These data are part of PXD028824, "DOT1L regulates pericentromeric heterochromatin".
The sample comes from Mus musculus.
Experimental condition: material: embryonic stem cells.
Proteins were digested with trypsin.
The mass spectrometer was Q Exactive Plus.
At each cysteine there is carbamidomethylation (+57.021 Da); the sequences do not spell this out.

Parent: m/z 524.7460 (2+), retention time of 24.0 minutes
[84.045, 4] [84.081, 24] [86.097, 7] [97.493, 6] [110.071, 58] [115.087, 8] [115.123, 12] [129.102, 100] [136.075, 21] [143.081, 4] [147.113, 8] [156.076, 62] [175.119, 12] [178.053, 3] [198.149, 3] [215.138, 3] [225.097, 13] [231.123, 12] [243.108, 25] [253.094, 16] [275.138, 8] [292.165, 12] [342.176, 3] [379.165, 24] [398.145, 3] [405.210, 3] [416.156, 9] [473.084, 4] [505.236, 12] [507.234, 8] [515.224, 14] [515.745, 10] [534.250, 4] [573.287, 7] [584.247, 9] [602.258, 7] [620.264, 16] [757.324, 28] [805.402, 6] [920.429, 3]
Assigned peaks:
156.076,y(1) +H
243.108,y(2) +S
342.176,y(3) +V
505.236,y(4) +Y
620.264,y(5) +D
757.324,y(6) +H
379.165,y(6)^2
292.165,b(2) +YK
225.097,y(2)-18
602.258,y(5)-18
275.138,b(2)-17
515.745,p-18^2
253.094,int. HD
416.156,int. HDY
515.224,int. HDYV
84.081,K-17 immonium
110.071,H immonium
136.075,Y immonium
Assignment: YKHDYVSH, probability 99%
Theoretical neutral mass: 1047.4774 Da | Error: +0.1 ppm | Backbone bonds with an ion: 6 of 7 | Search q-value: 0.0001 | Stretches of unproven order: Y1-K2